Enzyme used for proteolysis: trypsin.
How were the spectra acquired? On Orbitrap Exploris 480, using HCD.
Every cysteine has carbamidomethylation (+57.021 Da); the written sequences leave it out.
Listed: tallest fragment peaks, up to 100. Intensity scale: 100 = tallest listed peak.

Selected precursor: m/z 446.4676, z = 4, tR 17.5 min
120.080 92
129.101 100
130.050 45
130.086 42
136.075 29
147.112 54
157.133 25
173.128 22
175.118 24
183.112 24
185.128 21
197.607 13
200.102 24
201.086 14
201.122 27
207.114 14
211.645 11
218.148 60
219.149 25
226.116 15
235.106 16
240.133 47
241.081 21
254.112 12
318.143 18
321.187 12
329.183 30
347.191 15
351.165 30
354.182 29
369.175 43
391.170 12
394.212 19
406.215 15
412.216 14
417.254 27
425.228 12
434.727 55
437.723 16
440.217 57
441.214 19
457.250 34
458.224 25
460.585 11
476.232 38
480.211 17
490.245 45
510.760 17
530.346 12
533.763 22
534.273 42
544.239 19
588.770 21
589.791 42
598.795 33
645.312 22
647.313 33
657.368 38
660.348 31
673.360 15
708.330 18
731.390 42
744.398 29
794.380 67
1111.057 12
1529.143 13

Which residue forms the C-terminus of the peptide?
Lysine, i.e. K.

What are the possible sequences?
1) EKEAEEAQHAALEEAK | 0.99

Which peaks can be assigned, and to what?
- 129.101: y(1)-H2O
- 130.086: y(1)-NH3
- 147.112: y(1)
- 157.133: AL-CO internal
- 185.128: AL internal
- 200.102: AQ internal
- 201.086: EA internal
- 201.122: y(2)-NH3
- 218.148: y(2)
- 240.133: b(2)-H2O
- 329.183: y(3)-H2O
- 347.191: y(3)
- 369.175: b(3)-H2O
- 434.727: y(8)++
- 440.217: b(4)-H2O
- 458.224: b(4)
- 476.232: y(4)
- 490.245: y(9)-NH3++
- 534.273: y(10)++
- 588.770: b(11)-H2O++
- 589.791: y(11)-H2O++
- 598.795: y(11)++
- 645.312: b(12)-H2O++
- 660.348: y(6)
- 731.390: y(7)

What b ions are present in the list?
b4.

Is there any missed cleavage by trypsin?
1; cleavage was missed after K2.